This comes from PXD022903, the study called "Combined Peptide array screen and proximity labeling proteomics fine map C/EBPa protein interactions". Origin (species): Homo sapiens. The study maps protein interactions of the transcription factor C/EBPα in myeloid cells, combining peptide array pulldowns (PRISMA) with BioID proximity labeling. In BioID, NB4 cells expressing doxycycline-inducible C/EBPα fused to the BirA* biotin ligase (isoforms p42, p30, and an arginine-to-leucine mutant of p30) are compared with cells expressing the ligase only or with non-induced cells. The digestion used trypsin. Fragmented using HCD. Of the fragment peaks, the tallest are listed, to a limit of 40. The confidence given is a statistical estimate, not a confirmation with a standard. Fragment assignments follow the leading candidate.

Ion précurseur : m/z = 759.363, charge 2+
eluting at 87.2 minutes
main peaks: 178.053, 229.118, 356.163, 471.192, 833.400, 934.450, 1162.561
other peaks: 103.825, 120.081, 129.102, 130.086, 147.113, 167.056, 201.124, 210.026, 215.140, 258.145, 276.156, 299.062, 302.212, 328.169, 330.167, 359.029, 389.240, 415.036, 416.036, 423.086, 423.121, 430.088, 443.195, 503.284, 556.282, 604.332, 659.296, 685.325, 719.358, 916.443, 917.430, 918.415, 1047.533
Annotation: 147.113 = y1 +K | 276.156 = y2 +E | 389.240 = y3 +L | 503.284 = y4 +N | 604.332 = y5 +T | 719.358 = y6 +D | 833.400 = y7 +N | 934.450 = y8 +T | 1047.533 = y9 +I | 1162.561 = y10 +D | 356.163 = b3 +C[Pyro-carbamidomethyl]VI | 471.192 = b4 +D | 685.325 = b6 +IT | 129.102 = y1-H2O | 130.086 = y1-NH3 | 258.145 = y2-H2O | 916.443 = y8-H2O | 917.430 = y8-NH3 | 328.169 = a3 | 443.195 = a4 | 201.124 = ID-CO internal | 215.140 = IT internal | 229.118 = ID internal | 330.167 = DIT internal
Best candidate: C[Pyro-carbamidomethyl]VIDITNDTNLEK - leaning, 70%